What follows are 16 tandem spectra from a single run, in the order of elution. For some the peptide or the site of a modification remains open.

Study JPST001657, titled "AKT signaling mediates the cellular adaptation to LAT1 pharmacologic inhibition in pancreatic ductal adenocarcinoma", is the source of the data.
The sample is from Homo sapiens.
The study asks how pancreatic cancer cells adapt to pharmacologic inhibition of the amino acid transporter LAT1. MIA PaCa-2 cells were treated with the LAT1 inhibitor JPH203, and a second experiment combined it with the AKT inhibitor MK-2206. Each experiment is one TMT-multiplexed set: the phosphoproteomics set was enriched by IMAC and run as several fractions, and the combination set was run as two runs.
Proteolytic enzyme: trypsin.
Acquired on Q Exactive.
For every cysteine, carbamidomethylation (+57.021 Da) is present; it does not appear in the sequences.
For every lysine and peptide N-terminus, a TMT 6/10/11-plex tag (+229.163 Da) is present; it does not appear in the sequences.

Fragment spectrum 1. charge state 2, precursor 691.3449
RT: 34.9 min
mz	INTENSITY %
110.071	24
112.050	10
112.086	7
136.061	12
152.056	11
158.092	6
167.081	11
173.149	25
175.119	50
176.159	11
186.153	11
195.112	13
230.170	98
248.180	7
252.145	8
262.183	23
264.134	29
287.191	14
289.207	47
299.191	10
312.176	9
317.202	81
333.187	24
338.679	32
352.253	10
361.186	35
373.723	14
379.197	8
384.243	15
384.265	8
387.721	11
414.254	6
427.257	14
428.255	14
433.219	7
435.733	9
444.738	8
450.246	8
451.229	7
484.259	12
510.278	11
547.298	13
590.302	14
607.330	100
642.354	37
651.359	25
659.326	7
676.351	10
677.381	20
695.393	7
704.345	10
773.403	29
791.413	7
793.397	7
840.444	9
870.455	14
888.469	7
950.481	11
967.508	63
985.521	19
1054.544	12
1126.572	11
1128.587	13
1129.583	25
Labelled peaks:
imm. H: 110.07
imm. R-NH3: 112.09
y1-NH3: 158.09
y1: 175.12
internal PP: 195.11
whole tag: 230.17
a1: 289.21
y2: 312.18
b1: 317.20
y6-H3PO4 2+: 338.68
b2: 414.25
internal PPTH: 433.22
y8-H3PO4 2+: 435.73
y9-H3PO4 2+: 484.26
y4: 510.28
y5-NH3: 590.30
y5: 607.33
prec-H3PO4 2+: 642.35
y6-H3PO4: 676.35
b5-H3PO4: 677.38
y7-H3PO4: 773.40
y8-H3PO4: 870.46
y9-H3PO4: 967.51
Best hit: SPPPS[Phospho]PPTHR
Assignment confidence: 0.99
Chemical formula: C55[13C]4H94N16[15N]O19P
Calculated mass: 1380.6754 Da
Bonds covered: 6 of 9
From protein: Nuclear envelope pore membrane protein POM 121 (POM121, Q96HA1)
Location: 184-193
Protein's organism: Homo sapiens
Order taken from the database: P3-S5, P7-T8

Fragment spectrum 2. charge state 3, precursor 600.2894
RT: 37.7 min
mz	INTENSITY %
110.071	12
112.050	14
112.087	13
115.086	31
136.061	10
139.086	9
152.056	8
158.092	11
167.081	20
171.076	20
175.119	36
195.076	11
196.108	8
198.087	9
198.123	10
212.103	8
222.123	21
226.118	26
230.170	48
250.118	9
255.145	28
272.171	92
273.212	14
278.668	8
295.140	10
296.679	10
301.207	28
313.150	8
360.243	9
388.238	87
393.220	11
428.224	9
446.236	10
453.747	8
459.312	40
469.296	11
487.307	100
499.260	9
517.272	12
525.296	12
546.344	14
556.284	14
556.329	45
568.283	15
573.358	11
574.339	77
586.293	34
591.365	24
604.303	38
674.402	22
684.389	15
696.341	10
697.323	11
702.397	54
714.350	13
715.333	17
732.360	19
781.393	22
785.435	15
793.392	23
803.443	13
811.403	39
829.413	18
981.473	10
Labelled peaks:
imm. R-NH3: 112.09
y1-NH3: 158.09
y1: 175.12
internal PQ-CO: 198.12
internal PQ: 226.12
whole tag: 230.17
y2-NH3: 255.15
y2: 272.17
a1: 273.21
internal PQS-H2O: 295.14
b1: 301.21
internal PQS: 313.15
a2: 360.24
b2: 388.24
y4-H2O: 428.22
y4: 446.24
a3: 459.31
b3-H2O: 469.30
b3: 487.31
y5-H2O: 499.26
y5: 517.27
a4: 546.34
b4-H2O: 556.33
b4: 574.34
y6-H2O: 586.29
y6: 604.30
a5: 674.40
b5-H2O: 684.39
b5: 702.40
y7-H2O: 714.35
y7-NH3: 715.33
y7: 732.36
b6-H2O: 785.44
b6: 803.44
y8-H2O: 811.40
y8: 829.41
Best hit: ASVSQTS[Phospho]PQSASSPR
Assignment confidence: 0.95
Chemical formula: C67[13C]4H121N21[15N]O30P
Calculated mass: 1797.8461 Da
Bonds covered: 13 of 14
From protein: RB1-inducible coiled-coil protein 1 (RB1CC1, Q8TDY2)
Location: 641-655
Protein's organism: Homo sapiens
Order taken from the database: none

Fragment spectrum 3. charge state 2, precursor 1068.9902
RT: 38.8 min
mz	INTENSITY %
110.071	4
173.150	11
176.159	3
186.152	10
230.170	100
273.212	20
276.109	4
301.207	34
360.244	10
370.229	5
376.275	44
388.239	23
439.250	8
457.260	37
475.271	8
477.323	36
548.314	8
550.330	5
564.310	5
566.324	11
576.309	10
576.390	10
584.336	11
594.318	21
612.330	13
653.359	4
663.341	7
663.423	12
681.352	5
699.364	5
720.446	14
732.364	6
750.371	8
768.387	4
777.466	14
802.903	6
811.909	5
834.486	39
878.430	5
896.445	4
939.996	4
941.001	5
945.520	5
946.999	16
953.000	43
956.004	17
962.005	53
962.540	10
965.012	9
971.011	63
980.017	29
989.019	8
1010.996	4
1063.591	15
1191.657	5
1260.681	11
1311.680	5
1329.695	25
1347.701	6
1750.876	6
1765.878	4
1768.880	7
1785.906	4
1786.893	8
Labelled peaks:
imm. H: 110.07
whole tag: 230.17
a1: 273.21
b1: 301.21
a2: 360.24
b2-H2O: 370.23
y1: 376.28
b2: 388.24
b3-H2O: 457.26
b3: 475.27
y2: 477.32
y3: 576.39
a4: 584.34
b4-H2O: 594.32
b4: 612.33
y4: 663.42
b5-H3PO4: 681.35
y5: 720.45
y6: 777.47
y7: 834.49
y8-NH3: 945.52
y8: 962.54
y9: 1063.59
y10: 1191.66
y11-H3PO4: 1260.68
Best hit: ASSHS[Phospho]S[Phospho]QTQGGGSVTK
Assignment confidence: 0.80
Runners-up: ASSHSS[Phospho]QT[Phospho]QGGGSVTK (prob. 0.10)
From protein: Prelamin-A/C (LMNA, P02545)
Location: 402-417
Protein's organism: Homo sapiens

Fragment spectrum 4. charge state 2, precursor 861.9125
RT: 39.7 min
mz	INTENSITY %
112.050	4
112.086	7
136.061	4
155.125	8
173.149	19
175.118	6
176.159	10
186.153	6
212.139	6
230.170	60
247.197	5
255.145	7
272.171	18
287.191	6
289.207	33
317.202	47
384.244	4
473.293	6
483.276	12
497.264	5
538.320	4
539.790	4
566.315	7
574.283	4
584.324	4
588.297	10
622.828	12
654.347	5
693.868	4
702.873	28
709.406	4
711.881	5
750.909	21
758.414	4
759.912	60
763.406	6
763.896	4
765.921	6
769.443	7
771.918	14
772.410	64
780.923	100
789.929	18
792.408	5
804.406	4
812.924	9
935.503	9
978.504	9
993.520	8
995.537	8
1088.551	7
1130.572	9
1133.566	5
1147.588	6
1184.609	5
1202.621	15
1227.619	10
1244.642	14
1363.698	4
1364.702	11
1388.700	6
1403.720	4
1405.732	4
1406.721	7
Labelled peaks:
imm. R-NH3: 112.09
y1: 175.12
whole tag: 230.17
y2-NH3: 255.15
y2: 272.17
a1: 289.21
b1: 317.20
b3-H3PO4: 483.28
y6: 769.44
prec-H3PO4 2+: 812.92
y8-NH3: 978.50
y8: 995.54
Best hit: SPS[Phospho]M[Oxidation]PENLNRPR
Assignment confidence: 0.98
Chemical formula: C65[13C]4H117N21[15N]O25PS
Calculated mass: 1721.8123 Da
Bonds covered: 5 of 11
From protein: M-phase inducer phosphatase 3 (CDC25C, P30307)
Location: 214-225
Protein's organism: Homo sapiens
Order taken from the database: P2-M4, P5-E6, N7-R10

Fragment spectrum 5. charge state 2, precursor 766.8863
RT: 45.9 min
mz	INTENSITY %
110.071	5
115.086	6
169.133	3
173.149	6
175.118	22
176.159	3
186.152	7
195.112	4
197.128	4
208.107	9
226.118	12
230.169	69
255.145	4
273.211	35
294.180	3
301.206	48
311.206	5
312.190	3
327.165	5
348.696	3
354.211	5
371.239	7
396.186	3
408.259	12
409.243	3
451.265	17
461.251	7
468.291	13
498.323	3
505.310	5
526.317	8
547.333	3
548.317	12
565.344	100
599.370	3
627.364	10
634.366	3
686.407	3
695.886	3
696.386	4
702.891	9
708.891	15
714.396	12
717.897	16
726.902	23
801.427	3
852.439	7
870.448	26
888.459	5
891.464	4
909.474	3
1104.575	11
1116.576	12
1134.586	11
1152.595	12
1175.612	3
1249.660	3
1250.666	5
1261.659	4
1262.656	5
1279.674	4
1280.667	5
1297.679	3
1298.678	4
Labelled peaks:
internal PV-CO: 169.13
y1: 175.12
internal PP: 195.11
internal PV: 197.13
internal PQ: 226.12
whole tag: 230.17
a1: 273.21
internal PPV: 294.18
b1: 301.21
internal PQT: 327.17
y3-NH3: 354.21
y3: 371.24
y4-NH3: 451.27
y4: 468.29
a3: 498.32
b3: 526.32
y5-NH3: 548.32
y5: 565.34
a4: 599.37
b4: 627.36
y6-H3PO4: 634.37
b5-H2O: 696.39
b5: 714.40
prec-H3PO4 2+: 717.90
b6: 801.43
b7-H3PO4: 870.45
y9-H3PO4: 909.47
y11-H3PO4: 1134.59
Best hit: APQTSSS[Phospho]PPPVR
Assignment confidence: 0.99
Chemical formula: C60[13C]4H107N17[15N]O23P
Calculated mass: 1531.7599 Da
Bonds covered: 9 of 11
From protein: Serine/arginine repetitive matrix protein 1 (SRRM1, Q8IYB3)
Location: 690-701
Protein's organism: Homo sapiens
Order taken from the database: P2-Q3, P10-V11

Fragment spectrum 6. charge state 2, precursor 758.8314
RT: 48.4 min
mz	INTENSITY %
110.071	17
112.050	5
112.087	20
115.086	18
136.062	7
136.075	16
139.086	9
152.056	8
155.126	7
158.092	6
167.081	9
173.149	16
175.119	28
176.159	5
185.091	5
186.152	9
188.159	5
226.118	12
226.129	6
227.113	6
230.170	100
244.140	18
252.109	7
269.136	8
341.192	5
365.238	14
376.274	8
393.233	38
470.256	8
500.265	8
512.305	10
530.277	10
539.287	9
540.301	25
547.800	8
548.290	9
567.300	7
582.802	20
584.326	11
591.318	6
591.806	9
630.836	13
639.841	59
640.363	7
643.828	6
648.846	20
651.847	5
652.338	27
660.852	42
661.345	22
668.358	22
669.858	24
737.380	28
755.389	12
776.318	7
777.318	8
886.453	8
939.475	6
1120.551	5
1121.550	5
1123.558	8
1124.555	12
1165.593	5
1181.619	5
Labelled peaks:
imm. R-NH3: 112.09
imm. Y: 136.08
y1-NH3: 158.09
y1: 175.12
whole tag: 230.17
y2-H3PO4: 244.14
internal PSR: 341.19
a1: 365.24
b1: 393.23
a2: 512.31
b7-H3PO4 2+: 539.29
b2: 540.30
y5-H3PO4: 584.33
a3: 640.36
b3: 668.36
b4-H3PO4: 737.38
Best hit: YFQS[Phospho]PSRS[Phospho]R
Assignment confidence: 0.80
Runners-up: YFQSPS[Phospho]RS[Phospho]R (prob. 0.20)
From protein: Serine/arginine-rich splicing factor 7 (SRSF7, Q16629)
Location: 189-197
Protein's organism: Homo sapiens

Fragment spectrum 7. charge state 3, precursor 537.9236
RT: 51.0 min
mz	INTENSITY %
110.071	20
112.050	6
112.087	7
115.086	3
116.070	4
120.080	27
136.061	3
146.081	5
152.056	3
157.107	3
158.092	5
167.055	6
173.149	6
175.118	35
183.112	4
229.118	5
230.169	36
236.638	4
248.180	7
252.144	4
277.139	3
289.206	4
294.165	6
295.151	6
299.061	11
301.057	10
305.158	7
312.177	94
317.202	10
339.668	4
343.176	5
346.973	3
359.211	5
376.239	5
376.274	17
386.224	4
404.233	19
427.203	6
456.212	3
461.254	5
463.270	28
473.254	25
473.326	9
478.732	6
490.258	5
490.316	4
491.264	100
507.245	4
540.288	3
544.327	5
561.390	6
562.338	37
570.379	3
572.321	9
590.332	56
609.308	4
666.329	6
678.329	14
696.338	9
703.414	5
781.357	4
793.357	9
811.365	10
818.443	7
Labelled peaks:
imm. H: 110.07
imm. R-NH3: 112.09
y1-H2O: 157.11
y1-NH3: 158.09
y1: 175.12
internal LD: 229.12
whole tag: 230.17
a1: 289.21
y2-H2O: 294.17
y2-NH3: 295.15
y5-H3PO4 2+: 305.16
y2: 312.18
b1: 317.20
a2: 376.24
b2-H2O: 386.22
b2: 404.23
y3: 427.20
a3: 463.27
b3-H2O: 473.25
b3: 491.26
y4: 540.29
a4: 562.34
b4-H2O: 572.32
b4: 590.33
y5-H3PO4: 609.31
y6-H3PO4: 696.34
b5: 703.41
y7-H3PO4: 811.37
b6: 818.44
Best hit: SSSVLDSS[Phospho]LDHR
Assignment confidence: 0.90
Runners-up: SSSVLDS[Phospho]SLDHR (prob. 0.05)
Chemical formula: C60[13C]4H108N18[15N]O27P
Calculated mass: 1610.7504 Da
Bonds covered: 10 of 11
From protein: Cilia- and flagella-associated protein 97 (CFAP97, Q9P2B7)
Location: 323-334
Protein's organism: Homo sapiens
Order taken from the database: S7-S8

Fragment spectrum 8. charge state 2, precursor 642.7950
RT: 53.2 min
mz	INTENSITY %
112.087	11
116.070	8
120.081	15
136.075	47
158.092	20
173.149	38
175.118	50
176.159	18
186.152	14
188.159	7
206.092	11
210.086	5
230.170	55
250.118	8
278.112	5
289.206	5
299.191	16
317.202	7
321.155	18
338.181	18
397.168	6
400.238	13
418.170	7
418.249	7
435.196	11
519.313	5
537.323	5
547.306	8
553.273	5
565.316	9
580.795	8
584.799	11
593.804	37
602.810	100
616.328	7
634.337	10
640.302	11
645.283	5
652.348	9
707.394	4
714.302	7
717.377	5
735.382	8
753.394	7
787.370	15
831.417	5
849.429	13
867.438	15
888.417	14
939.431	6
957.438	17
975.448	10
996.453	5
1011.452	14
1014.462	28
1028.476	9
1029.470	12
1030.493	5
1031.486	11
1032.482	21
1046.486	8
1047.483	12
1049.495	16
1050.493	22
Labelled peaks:
imm. R-NH3: 112.09
imm. F: 120.08
imm. Y: 136.08
y1-NH3: 158.09
y1: 175.12
whole tag: 230.17
y2-NH3: 321.16
y2: 338.18
b1: 397.17
b2-H3PO4: 400.24
y3-NH3: 435.20
b3-H3PO4: 547.31
y4: 553.27
prec-H3PO4 2+: 593.80
b4-H3PO4: 634.34
y5: 640.30
b3: 645.28
b4-H2O: 714.30
b5-H3PO4: 735.38
y6: 787.37
b6-H3PO4: 849.43
y7: 888.42
Best hit: S[Phospho]TFSTNYR
Assignment confidence: 0.95
Chemical formula: C50[13C]4H83N13[15N]O20P
Calculated mass: 1283.5750 Da
Bonds covered: 6 of 7
From protein: Keratin, type I cytoskeletal 18 (KRT18, P05783)
Location: 7-14
Protein's organism: Homo sapiens
Order taken from the database: T5-N6

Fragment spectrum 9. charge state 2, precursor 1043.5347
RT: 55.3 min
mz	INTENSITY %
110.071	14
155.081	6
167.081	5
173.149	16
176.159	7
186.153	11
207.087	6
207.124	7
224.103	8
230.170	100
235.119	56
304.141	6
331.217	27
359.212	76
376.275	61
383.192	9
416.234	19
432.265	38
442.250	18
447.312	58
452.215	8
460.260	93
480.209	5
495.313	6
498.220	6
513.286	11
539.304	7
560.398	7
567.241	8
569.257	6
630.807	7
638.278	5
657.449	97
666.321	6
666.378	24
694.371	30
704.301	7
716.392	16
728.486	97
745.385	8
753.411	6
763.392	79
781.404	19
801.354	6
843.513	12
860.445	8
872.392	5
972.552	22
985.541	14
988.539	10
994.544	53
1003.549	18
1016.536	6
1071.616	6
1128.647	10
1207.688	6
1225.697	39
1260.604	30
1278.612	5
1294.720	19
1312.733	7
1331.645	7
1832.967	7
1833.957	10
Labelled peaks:
imm. H: 110.07
internal PG: 155.08
internal PH-CO: 207.12
whole tag: 230.17
internal PH: 235.12
a1: 331.22
b1: 359.21
y1: 376.28
internal PGVE: 383.19
a2: 432.27
b2-H2O: 442.25
y2: 447.31
b2: 460.26
internal PGVED: 498.22
b3-H2O: 539.30
y3: 560.40
internal PGVEDA: 569.26
b10-H3PO4 2+: 630.81
y4: 657.45
b11-H3PO4 2+: 666.32
a4: 666.38
b4: 694.37
y12-H3PO4 2+: 716.39
y5: 728.49
b5-H3PO4: 763.39
y6: 843.51
b6-H3PO4: 860.45
y7: 972.55
prec-H3PO4 2+: 994.54
b8-H3PO4: 1016.54
y8: 1071.62
y9: 1128.65
y10-H2O: 1207.69
y10: 1225.70
b10-H3PO4: 1260.60
y11-H3PO4: 1294.72
b11-H3PO4: 1331.65
Best hit: ETPHS[Phospho]PGVEDAPIAK
Assignment confidence: 0.99
Chemical formula: C83[13C]8H147N20[15N]2O31P
Calculated mass: 2085.0549 Da
Bonds covered: 13 of 14
From protein: LIM domain and actin-binding protein 1 (LIMA1, Q9UHB6)
Location: 486-500
Protein's organism: Homo sapiens
Order taken from the database: P3-H4

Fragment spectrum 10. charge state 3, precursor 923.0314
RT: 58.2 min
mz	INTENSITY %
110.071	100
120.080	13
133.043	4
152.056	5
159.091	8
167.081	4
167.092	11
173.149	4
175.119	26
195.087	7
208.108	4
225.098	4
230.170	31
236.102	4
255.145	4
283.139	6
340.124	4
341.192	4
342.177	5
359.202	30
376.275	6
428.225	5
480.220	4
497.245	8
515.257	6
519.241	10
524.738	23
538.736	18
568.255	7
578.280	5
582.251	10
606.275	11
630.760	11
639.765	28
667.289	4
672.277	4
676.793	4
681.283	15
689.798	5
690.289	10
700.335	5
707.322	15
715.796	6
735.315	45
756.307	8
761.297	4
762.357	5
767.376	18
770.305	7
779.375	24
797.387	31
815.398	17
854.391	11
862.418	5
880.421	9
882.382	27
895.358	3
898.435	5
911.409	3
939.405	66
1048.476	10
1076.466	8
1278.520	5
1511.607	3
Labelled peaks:
imm. H: 110.07
imm. F: 120.08
imm. C(cam): 133.04
imm. W: 159.09
internal GH-CO: 167.09
y1: 175.12
internal GH: 195.09
internal HS: 225.10
whole tag: 230.17
internal PGQ: 283.14
internal HSD: 340.12
y3-H2O: 341.19
y3-NH3: 342.18
y3: 359.20
y4-H3PO4: 428.23
y5-H3PO4: 515.26
b2: 519.24
b7 2+: 538.74
a3: 578.28
b8 2+: 582.25
b3: 606.28
b9-H2O 2+: 630.76
b9 2+: 639.77
b10-H2O 2+: 681.28
b10 2+: 690.29
y7-H3PO4: 700.34
a4: 707.32
b4: 735.32
b11-H2O 2+: 761.30
b11 2+: 770.31
y8-H3PO4: 797.39
a5: 854.39
b5: 882.38
y8: 895.36
a6: 911.41
b6: 939.41
b7: 1076.47
b9: 1278.52
Best hit: ECSEFGHSDTCWM[Oxidation]PGQSS[Phospho]PSR
Assignment confidence: 0.95
Chemical formula: C107[13C]4H165N31[15N]O43PS3
Calculated mass: 2766.0713 Da
Bonds covered: 13 of 20
From protein: Isoform 2 of Protocadherin-1 (PCDH1, Q08174-2)
Location: 1123-1143
Protein's organism: Homo sapiens
Order taken from the database: E1-C2, W12-M13, P14-S18, P19-S20

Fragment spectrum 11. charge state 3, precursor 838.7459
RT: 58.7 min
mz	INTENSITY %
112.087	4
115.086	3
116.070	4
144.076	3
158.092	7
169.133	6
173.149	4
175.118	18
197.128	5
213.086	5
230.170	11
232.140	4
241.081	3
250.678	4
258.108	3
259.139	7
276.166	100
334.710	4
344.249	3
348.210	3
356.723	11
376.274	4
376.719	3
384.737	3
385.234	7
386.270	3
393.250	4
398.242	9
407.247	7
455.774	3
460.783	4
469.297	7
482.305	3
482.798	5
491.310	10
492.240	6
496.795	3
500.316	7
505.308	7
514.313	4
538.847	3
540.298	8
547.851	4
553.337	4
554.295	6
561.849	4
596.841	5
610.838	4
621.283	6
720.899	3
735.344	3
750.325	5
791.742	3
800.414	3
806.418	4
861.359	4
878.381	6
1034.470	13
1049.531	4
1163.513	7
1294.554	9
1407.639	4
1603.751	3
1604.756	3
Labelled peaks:
imm. R-NH3: 112.09
y1-NH3: 158.09
internal PV-CO: 169.13
y1: 175.12
internal PV: 197.13
whole tag: 230.17
internal QE: 258.11
y2-NH3: 259.14
y2: 276.17
b4-H3PO4 2+: 356.72
b1: 386.27
b5-H3PO4 2+: 407.25
b6-H3PO4 2+: 455.77
y4: 492.24
b7-H3PO4 2+: 505.31
b7 2+: 554.30
b8-H3PO4 2+: 561.85
b8 2+: 610.84
y5: 621.28
y6: 750.33
y7-NH3: 861.36
y7: 878.38
y9: 1034.47
y10: 1163.51
y11: 1294.55
y12: 1407.64
y14: 1603.75
y14 13C: 1604.76
Best hit: RRTS[Phospho]TPVIMEGVQEETDTR
Assignment confidence: 0.55
Runners-up: RRT[Phospho]STPVIMEGVQEETDTR (prob. 0.35); RRTST[Phospho]PVIMEGVQEETDTR (prob. 0.10)
From protein: Biorientation of chromosomes in cell division protein 1-like 1 (BOD1L1, Q8NFC6)
Location: 656-674
Protein's organism: Homo sapiens

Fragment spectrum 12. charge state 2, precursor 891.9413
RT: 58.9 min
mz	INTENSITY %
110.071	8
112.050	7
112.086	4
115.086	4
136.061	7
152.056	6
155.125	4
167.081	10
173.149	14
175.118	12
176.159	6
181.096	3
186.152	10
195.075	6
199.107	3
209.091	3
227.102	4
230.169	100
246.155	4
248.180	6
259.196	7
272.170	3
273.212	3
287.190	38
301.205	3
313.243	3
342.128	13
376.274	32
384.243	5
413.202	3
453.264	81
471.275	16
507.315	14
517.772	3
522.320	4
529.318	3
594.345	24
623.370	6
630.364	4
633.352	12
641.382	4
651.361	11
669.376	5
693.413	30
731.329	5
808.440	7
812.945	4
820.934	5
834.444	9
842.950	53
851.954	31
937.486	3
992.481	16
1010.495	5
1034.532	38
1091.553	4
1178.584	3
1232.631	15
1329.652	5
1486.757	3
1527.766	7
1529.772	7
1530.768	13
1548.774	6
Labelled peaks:
internal PT-H2O: 181.10
internal PT: 199.11
internal PE-H2O: 209.09
internal PE: 227.10
whole tag: 230.17
a1: 259.20
b1: 287.19
internal PED: 342.13
y1: 376.27
b2: 384.24
b3-H3PO4: 453.26
y2: 507.32
y7 2+: 517.77
y3: 594.35
b5-H3PO4: 651.36
y4: 693.41
b5-H2O: 731.33
y5: 808.44
prec-H3PO4 2+: 842.95
y6: 937.49
b8-H3PO4: 992.48
y7: 1034.53
b9-H3PO4: 1091.55
b10-H3PO4: 1178.58
y9: 1232.63
Best hit: GPS[Phospho]PTPEDVSMK
Assignment confidence: 0.95
Runners-up: GPSPT[Phospho]PEDVSMK (prob. 0.05)
Chemical formula: C68[13C]8H126N15[15N]2O27PS
Calculated mass: 1781.8676 Da
Bonds covered: 10 of 11
From protein: G2/mitotic-specific cyclin-B2 (CCNB2, O95067)
Location: 90-101
Protein's organism: Homo sapiens
Order taken from the database: P4-T5

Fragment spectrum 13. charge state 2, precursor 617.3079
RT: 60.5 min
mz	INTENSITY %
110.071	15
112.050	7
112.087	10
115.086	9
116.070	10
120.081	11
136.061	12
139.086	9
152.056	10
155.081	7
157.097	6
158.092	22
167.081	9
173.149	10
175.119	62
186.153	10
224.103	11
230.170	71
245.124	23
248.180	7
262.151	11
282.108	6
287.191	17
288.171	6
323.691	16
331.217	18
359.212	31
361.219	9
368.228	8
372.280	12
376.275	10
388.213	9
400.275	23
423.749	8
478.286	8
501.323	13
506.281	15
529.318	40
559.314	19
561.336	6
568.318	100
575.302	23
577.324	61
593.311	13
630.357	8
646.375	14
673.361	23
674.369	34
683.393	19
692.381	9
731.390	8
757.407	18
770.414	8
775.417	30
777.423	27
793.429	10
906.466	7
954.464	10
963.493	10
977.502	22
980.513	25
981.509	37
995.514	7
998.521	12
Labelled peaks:
imm. R-NH3: 112.09
imm. F: 120.08
y1-NH3: 158.09
y1: 175.12
whole tag: 230.17
y2-NH3: 245.12
y2: 262.15
a1: 331.22
b1: 359.21
y3: 361.22
a2: 478.29
b2: 506.28
prec-H3PO4 2+: 568.32
b3-H2O: 575.30
b3: 593.31
y6-H3PO4: 630.36
b4-H2O: 674.37
b4: 692.38
b5-H3PO4: 775.42
y7-H3PO4: 777.42
Best hit: EFSVT[Phospho]VSR
Assignment confidence: 0.80
Runners-up: EFS[Phospho]VTVSR (prob. 0.20)
From protein: Cytospin-B (SPECC1, Q5M775)
Location: 110-117
Protein's organism: Homo sapiens

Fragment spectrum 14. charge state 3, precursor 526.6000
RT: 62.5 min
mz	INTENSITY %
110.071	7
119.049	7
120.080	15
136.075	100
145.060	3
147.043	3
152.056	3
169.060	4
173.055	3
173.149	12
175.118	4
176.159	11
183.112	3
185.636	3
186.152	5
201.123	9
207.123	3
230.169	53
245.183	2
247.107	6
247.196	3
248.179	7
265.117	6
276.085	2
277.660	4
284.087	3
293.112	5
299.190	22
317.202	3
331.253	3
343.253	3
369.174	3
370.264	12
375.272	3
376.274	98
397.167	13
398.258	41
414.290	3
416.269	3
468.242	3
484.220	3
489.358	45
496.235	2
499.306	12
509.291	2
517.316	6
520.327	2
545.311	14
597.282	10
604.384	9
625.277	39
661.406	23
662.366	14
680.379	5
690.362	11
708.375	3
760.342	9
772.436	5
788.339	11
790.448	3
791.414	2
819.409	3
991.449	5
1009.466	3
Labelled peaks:
imm. Y: 136.08
internal GD-CO: 145.06
internal GD: 173.06
whole tag: 230.17
y2 2+: 245.18
internal EY-CO: 265.12
internal EY: 293.11
a1: 369.17
y1: 376.27
b1: 397.17
b2-H3PO4: 398.26
a2: 468.24
y2: 489.36
b2: 496.24
a3: 597.28
y3: 604.38
b3: 625.28
y4: 661.41
b4-H3PO4: 690.36
a4: 760.34
y5-H2O: 772.44
b4: 788.34
y5: 790.45
b5-H3PO4: 819.41
b7-H3PO4: 991.45
Best hit: S[Phospho]VEYEGDLK
Assignment confidence: 0.99
Chemical formula: C61[13C]8H111N12[15N]2O25P
Calculated mass: 1576.7792 Da
Bonds covered: 8 of 8
From protein: TP53-binding protein 1 (TP53BP1, Q12888)
Location: 809-817
Protein's organism: Homo sapiens
Order taken from the database: none

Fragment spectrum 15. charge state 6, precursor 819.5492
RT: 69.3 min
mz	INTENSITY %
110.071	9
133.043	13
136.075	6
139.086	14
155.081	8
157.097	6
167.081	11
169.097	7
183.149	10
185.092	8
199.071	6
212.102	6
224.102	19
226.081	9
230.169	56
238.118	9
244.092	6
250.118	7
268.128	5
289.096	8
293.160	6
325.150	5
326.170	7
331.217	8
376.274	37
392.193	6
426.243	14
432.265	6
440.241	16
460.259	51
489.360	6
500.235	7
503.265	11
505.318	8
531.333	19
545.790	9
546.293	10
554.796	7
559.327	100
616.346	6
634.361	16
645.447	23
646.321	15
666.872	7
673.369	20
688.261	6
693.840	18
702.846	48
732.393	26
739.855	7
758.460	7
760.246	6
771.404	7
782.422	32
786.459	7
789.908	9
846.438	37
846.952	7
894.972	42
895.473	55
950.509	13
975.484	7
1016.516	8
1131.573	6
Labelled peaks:
imm. C(cam): 133.04
internal PG: 155.08
internal PS-CO: 157.10
internal PS-H2O: 167.08
internal PA: 169.10
internal PS: 185.09
internal NE-H2O: 226.08
whole tag: 230.17
internal NE: 244.09
internal CQ: 289.10
internal EVP: 326.17
b1: 331.22
y1: 376.27
a2: 432.27
b2: 460.26
internal PSTVD: 500.24
y2: 505.32
a3: 531.33
b3: 559.33
y3-H2O: 616.35
y3: 634.36
y7 2+: 666.87
y8 2+: 732.39
b6-H3PO4: 782.42
y9 2+: 789.91
y5: 846.44
y11 2+: 894.97
y11 2+ 13C: 895.47
b8-H3PO4: 950.51
y6: 975.48
y13 2+: 1016.52
Best hit: TEVPGS[Phospho]PAGTEGNCQEATGPSTVDTQNEPLDMKEPDEEK
Assignment confidence: 0.90
Chemical formula: C192[13C]12H327N49[15N]3O81PS2
Calculated mass: 4911.2560 Da
Bonds covered: 13 of 38
From protein: Leucine-rich repeat flightless-interacting protein 1 (LRRFIP1, Q32MZ4)
Location: 516-554
Protein's organism: Homo sapiens
Order taken from the database: P4-Q26, N27-E28, P29-L30, P35-D36

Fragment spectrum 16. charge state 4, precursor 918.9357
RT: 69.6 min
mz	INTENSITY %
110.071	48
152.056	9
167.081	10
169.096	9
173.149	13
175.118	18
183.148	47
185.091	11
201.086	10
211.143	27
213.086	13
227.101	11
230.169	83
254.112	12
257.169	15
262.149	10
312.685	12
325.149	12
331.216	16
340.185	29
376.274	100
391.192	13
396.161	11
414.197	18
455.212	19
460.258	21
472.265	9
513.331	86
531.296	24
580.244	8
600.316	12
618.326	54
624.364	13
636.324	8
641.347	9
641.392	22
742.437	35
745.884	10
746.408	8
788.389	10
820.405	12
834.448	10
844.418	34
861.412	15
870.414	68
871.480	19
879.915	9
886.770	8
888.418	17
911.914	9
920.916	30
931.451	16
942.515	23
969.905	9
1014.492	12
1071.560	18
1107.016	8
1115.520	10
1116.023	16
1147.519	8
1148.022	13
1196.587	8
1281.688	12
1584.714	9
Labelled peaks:
imm. H: 110.07
internal SP-H2O: 167.08
internal PI-CO: 183.15
internal SP: 185.09
internal EA: 201.09
internal PI: 211.14
internal DP: 213.09
internal PE: 227.10
whole tag: 230.17
y2 2+: 257.17
y3-NH3 2+: 312.69
b1: 331.22
internal PIE: 340.19
y1: 376.27
internal HGSN: 396.16
internal PIED: 455.21
b2: 460.26
y2: 513.33
b3: 531.30
internal PSHGSN: 580.24
b4-H2O: 600.32
b4: 618.33
y3-NH3: 624.36
y9 2+: 641.35
y3: 641.39
y4: 742.44
b6: 844.42
y5: 871.48
b7: 931.45
y6: 942.52
b8-CH4SO: 1014.49
y7: 1071.56
b20-H3PO4 2+: 1147.52
b20-H3PO4 2+ 13C: 1148.02
y9: 1281.69
Best hit: TEASPESM[Oxidation]LS[Phospho]PSHGSNPIEDPLEAETQHK
Assignment confidence: 0.75
Runners-up: TEASPESM[Oxidation]LSPS[Phospho]HGSNPIEDPLEAETQHK (prob. 0.15); TEASPESM[Oxidation]LSPSHGS[Phospho]NPIEDPLEAETQHK (prob. 0.10)
From protein: Bromodomain-containing protein 8 (BRD8, Q9H0E9)
Location: 576-604
Protein's organism: Homo sapiens